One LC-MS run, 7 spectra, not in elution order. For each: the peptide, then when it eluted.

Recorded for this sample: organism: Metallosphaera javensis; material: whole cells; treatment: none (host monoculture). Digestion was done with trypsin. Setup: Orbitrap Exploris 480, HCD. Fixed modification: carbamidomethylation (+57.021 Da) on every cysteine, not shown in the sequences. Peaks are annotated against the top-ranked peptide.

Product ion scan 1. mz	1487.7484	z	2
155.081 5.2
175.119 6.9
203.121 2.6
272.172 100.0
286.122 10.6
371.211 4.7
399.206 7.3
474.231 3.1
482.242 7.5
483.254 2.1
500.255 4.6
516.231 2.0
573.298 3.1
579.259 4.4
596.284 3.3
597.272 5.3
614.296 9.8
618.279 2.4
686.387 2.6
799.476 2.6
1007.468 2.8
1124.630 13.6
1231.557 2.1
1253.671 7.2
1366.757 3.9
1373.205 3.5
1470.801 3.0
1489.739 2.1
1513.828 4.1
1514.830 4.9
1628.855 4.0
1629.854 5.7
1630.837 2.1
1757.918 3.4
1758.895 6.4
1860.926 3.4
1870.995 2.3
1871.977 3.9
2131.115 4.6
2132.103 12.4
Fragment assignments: 272.172 = y2, 1124.630 = y10, 286.122 = internal-PGM, 614.296 = internal-PGMLTN, 399.206 = internal-PGML, 1253.671 = y11, 175.119 = y1, 1629.854 = y14 isotope, 155.081 = internal-PG, 1514.830 = y13 isotope, 2131.115 = y18, 500.255 = internal-PGMLT, 1513.828 = y13, 1628.855 = y14, 1366.757 = y12, 474.231 = y4, 573.298 = y5, 203.121 = a2, 799.476 = y7, 686.387 = y6, 618.279 = internal-PYLED, 1870.995 = y16, 516.231 = b5
Suggested sequence: MVPGMLTNPYLEDFIEPEVLLVSDPR
Estimated confidence: 0.99
Elution time: 79.7 minutes

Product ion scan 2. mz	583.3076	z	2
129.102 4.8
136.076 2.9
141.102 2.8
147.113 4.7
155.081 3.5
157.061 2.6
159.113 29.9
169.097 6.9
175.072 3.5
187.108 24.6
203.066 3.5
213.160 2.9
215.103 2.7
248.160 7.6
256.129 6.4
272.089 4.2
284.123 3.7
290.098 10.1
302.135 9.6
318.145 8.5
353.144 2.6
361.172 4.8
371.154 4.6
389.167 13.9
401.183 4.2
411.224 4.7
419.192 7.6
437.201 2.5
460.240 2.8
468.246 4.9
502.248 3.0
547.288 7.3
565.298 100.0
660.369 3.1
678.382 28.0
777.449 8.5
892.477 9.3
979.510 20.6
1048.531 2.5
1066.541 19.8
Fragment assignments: 565.298 = y5, 159.113 = a2, 678.382 = y6, 187.108 = b2, 979.510 = y9, 1066.541 = y10, 389.167 = b4, 290.098 = internal-SSD, 302.135 = internal-SDV, 892.477 = y8, 777.449 = y7, 318.145 = internal-PGY, 419.192 = internal-PGYT, 248.160 = y2, 547.288 = y5-H2O, 169.097 = b2-H2O, 256.129 = b3-H2O, 468.246 = y4, 129.102 = y1-H2O, 361.172 = a4, 147.113 = y1, 411.224 = y3, 371.154 = b4-H2O, 272.089 = internal-SSD-H2O, 284.123 = internal-SDV-H2O, 203.066 = internal-SD, 175.072 = internal-SS, 155.081 = internal-PG, 660.369 = y6-H2O, 213.160 = internal-VL, 136.076 = immonium Y, 215.103 = internal-DV, 157.061 = internal-SS-H2O, 1048.531 = y10-H2O
Suggested sequence: VSSDVLPGYTK
Estimated confidence: 0.99
Elution time: 34.7 minutes

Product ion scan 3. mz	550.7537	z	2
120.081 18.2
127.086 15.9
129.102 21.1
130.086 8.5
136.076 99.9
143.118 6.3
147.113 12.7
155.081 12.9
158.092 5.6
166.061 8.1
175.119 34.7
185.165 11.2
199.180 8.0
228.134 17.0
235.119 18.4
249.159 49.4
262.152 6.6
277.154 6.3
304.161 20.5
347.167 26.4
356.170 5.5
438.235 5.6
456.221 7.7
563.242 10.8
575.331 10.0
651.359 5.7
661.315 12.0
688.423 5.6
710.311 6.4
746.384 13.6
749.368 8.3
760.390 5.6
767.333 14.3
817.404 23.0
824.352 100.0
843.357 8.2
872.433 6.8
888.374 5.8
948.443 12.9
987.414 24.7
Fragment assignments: 824.352 = y8, 136.076 = immonium Y, 249.159 = a2, 175.119 = y1, 347.167 = y3, 987.414 = y9, 120.081 = immonium F, 767.333 = y7, 563.242 = y5, 710.311 = y6, 277.154 = b2, 158.092 = y1-NH3
Suggested sequence: LYGGFTDGDR
Estimated confidence: 0.99
Elution time: 32.9 minutes

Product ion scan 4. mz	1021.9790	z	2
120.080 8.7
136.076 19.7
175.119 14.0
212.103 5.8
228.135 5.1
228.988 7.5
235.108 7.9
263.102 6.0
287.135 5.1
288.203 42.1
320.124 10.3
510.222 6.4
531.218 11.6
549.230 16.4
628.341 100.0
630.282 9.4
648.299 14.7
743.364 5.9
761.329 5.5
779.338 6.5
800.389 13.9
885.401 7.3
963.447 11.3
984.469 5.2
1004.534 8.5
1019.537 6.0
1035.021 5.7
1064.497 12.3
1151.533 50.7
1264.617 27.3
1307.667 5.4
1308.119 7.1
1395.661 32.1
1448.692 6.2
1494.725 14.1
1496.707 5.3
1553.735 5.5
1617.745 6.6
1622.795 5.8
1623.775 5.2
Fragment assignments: 628.341 = y5, 1151.533 = y10, 288.203 = y2, 1395.661 = y12, 1264.617 = y11, 136.076 = immonium Y, 549.230 = b6, 648.299 = b7, 1494.725 = y13, 175.119 = y1, 800.389 = y7, 1064.497 = y9, 531.218 = b6-H2O, 963.447 = y8, 320.124 = b3, 630.282 = b7-H2O, 120.080 = immonium F, 235.108 = a2, 779.338 = b8, 263.102 = b2, 743.364 = y6, 1622.795 = y15, 761.329 = b8-H2O, 228.135 = internal-GAV, 287.135 = internal-GTGA
Suggested sequence: DFGTGAVMISTYGDPQDIR
Estimated confidence: 0.99
Elution time: 67.0 minutes

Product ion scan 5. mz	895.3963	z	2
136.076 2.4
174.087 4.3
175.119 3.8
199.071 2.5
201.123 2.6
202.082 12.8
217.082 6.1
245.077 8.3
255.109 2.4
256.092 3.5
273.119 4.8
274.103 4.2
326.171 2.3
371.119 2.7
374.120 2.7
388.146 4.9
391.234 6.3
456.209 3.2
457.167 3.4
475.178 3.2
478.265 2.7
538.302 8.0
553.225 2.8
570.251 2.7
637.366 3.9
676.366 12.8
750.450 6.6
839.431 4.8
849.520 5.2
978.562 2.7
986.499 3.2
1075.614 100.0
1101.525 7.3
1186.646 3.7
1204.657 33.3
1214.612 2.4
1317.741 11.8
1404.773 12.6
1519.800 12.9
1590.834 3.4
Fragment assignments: 676.366 = y6, 245.077 = b2, 1101.525 = y9, 391.234 = y3, 217.082 = a2, 839.431 = y7, 986.499 = y8, 478.265 = y4, 374.120 = b3, 136.076 = immonium Y, 1214.612 = y10
Suggested sequence: DEEDSIDFYPTSPFK
Estimated confidence: 0.99
Elution time: 72.7 minutes

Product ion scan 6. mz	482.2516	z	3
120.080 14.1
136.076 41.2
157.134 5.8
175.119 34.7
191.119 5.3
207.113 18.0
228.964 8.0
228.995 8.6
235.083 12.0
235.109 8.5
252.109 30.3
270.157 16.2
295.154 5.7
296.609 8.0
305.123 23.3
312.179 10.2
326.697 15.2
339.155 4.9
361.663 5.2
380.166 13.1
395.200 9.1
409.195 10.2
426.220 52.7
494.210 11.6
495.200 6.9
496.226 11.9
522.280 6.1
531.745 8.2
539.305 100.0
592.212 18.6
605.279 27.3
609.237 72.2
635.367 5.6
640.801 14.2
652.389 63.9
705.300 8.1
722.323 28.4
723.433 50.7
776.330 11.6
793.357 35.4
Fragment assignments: 539.305 = y4, 609.237 = b5, 652.389 = y5, 426.220 = y3, 723.433 = y6, 793.357 = b7, 175.119 = y1, 252.109 = b2, 722.323 = b6, 305.123 = b5(2+), 592.212 = b5-NH3, 270.157 = y4(2+), 326.697 = y5(2+), 380.166 = b3, 235.083 = b2-NH3, 494.210 = b4, 776.330 = b7-NH3, 409.195 = y3-NH3, 312.179 = y2, 705.300 = b6-NH3, 296.609 = b5-NH3(2+), 522.280 = y4-NH3, 295.154 = y2-NH3, 635.367 = y5-NH3, 361.663 = b6(2+)
Suggested sequence: NHQNDLAILNHR
Estimated confidence: 0.99
Elution time: 24.6 minutes

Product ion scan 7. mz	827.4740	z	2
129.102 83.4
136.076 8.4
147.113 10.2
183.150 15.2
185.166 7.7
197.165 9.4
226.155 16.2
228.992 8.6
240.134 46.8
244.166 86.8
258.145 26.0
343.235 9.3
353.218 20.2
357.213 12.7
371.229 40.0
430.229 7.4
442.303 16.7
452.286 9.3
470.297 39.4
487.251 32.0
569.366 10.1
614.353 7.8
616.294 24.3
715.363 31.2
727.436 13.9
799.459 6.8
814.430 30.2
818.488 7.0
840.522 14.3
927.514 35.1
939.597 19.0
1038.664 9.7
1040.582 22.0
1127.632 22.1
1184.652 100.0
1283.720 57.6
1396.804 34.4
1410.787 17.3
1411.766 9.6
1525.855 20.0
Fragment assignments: 1184.652 = y12, 244.166 = y2, 129.102 = y1-H2O, 1283.720 = y13, 240.134 = b2-H2O, 371.229 = b3, 470.297 = b4, 927.514 = y9, 1396.804 = y14, 487.251 = y5, 715.363 = y7, 814.430 = y8, 258.145 = b2, 616.294 = y6, 1127.632 = y11, 353.218 = b3-H2O, 1525.855 = y15, 939.597 = b9, 1410.787 = b14, 442.303 = a4, 226.155 = y2-H2O, 840.522 = b8, 727.436 = b7, 357.213 = internal-IVGS, 147.113 = y1, 1038.664 = b10, 343.235 = a3, 452.286 = b4-H2O, 614.353 = b6, 430.229 = y4
Suggested sequence: KEIVGSLLVVEGGEPK
Estimated confidence: 0.99
Elution time: 45.8 minutes